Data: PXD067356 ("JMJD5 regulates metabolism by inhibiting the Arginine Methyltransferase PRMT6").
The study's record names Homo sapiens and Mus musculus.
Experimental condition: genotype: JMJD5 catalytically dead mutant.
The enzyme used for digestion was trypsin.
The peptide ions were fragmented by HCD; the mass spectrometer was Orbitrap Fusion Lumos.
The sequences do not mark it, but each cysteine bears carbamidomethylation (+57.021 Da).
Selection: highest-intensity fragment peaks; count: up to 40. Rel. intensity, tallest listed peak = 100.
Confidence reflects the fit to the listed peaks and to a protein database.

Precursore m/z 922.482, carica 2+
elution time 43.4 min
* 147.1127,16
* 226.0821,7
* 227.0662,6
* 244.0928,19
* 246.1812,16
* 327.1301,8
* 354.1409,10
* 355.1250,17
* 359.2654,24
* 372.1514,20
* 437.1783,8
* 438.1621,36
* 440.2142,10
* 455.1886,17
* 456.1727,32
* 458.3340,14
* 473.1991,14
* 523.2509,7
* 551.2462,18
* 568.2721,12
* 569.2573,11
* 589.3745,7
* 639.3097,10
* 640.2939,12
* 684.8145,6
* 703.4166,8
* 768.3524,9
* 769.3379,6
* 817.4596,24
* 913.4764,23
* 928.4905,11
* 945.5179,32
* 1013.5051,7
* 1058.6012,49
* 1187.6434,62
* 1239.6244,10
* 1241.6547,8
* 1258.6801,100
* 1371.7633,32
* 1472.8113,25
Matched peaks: 147.1127 y1 +K | 246.1812 y2 +V | 359.2654 y3 +L | 458.3340 y4 +V | 589.3745 y5 +M | 703.4166 y6 +N | 817.4596 y7 +N | 945.5179 y8 +Q | 1058.6012 y9 +L | 1187.6434 y10 +E | 1258.6801 y11 +A | 1371.7633 y12 +L | 1472.8113 y13 +T | 244.0928 b2 +QD | 372.1514 b3 +Q | 473.1991 b4 +T | 928.4905 y8-NH3 | 1241.6547 y11-NH3 | 226.0821 b2-H2O | 227.0662 b2-NH3 | 354.1409 b3-H2O | 355.1250 b3-NH3 | 455.1886 b4-H2O | 456.1727 b4-NH3 | 568.2721 b5-H2O | 569.2573 b5-NH3 | 639.3097 b6-H2O | 640.2939 b6-NH3 | 768.3524 b7-H2O | 769.3379 b7-NH3 | 913.4764 parent-H2O²⁺
Match: QDQTLAELQNNMVLVK
How sure: confident, 99%
Other possibilities: none close
Theoretical neutral mass: 1842.9509 Da; Share of listed intensity explained: 86%; Organism: Homo sapiens; Order not fixed by the main ion series: Q1-D2